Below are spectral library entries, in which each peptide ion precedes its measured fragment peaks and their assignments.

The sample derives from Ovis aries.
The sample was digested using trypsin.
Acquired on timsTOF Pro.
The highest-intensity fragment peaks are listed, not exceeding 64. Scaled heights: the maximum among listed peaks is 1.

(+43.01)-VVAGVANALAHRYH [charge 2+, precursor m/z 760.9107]
242.144/0.210, 313.193/0.201 [b3], 314.190/0.243
319.140/0.233 [y2], 338.181/0.228, 342.130/0.138
365.614/0.186, 370.210/1.000 [b4], 441.282/0.195 [a5]
458.748/0.189, 469.280/0.767 [b5], 475.245/0.320 [y3]
491.253/0.216 [y8 2+], 497.310/0.138, 513.785/0.195
526.776/0.320 [y9 2+], 527.272/0.536, 536.290/0.153
536.793/0.171, 540.318/0.218 [b6], 546.272/0.165
547.296/0.186, 549.326/0.198, 552.319/0.156
572.311/0.177, 576.297/0.159, 583.316/0.141
584.324/0.156, 601.846/0.287 [b12 2+], 604.725/0.138
605.318/0.144, 605.825/0.248, 612.302/0.554 [y4]
612.771/0.168, 614.294/0.218, 621.335/0.377
631.337/0.213, 638.323/0.177, 640.342/0.485 [y12 2+]
640.836/0.716, 662.874/0.225, 667.370/0.144
683.334/0.784 [y5], 689.868/0.449 [y13 2+], 715.399/0.150
718.906/0.204, 725.397/0.371 [b8], 739.392/0.299
739.909/0.518, 740.884/0.165, 744.419/0.159
752.397/0.144 [precursor-NH3 2+], 752.900/0.494, 797.433/0.218
867.467/0.162 [y7], 981.508/0.524 [y8], 1018.578/0.231
1025.560/0.237, 1052.544/0.728 [y9], 1054.565/0.138
1202.544/0.135, 1203.688/0.192, 1208.630/0.263 [y11]
1348.737/0.153 [b13-NH3]
Assignment confidence: very likely, 90%